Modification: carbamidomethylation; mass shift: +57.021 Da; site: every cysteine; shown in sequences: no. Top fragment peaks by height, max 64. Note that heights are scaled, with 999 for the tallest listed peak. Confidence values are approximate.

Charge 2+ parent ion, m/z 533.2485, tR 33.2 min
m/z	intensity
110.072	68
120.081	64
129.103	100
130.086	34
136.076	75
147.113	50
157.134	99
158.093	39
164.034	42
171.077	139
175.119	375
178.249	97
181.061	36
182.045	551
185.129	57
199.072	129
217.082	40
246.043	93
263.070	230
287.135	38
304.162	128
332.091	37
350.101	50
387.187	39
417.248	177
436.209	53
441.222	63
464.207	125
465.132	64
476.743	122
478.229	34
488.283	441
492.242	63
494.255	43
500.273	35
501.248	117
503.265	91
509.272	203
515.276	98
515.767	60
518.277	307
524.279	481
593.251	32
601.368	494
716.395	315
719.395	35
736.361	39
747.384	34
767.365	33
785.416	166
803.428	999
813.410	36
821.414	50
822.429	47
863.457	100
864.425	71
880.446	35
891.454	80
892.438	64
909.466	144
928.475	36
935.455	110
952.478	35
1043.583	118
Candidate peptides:
- DM(+15.99)SDLAIER (very high)
PTMs: oxidation on M2
Calculated monoisotopic mass: 1064.4808 Da
Share of listed intensity explained: 48%
Bonds covered: 7 of 8
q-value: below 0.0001
Residues the ladder does not order: D1-M2
What each peak is: y1 175.119, y2 304.162, y3 417.248, y4 488.283, y5 601.368, y6 716.395, y7 803.428, b2 263.070, b3 350.101, b4 465.132, y1-NH3 158.093, y2-NH3 287.135, y7-H2O 785.416, b2-CH4SO 199.072, b3-H2O 332.091, prec-CH4SO++ 501.248, int LA-CO 157.134, int LA 185.129, int SDLA 387.187

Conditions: Sample source (organism): Moorella thermoacetica ATCC 39073. Recorded for this sample: strain: ATCC 39073. For digestion, trypsin was used. Which instrument and fragmentation? Orbitrap Fusion Lumos and HCD.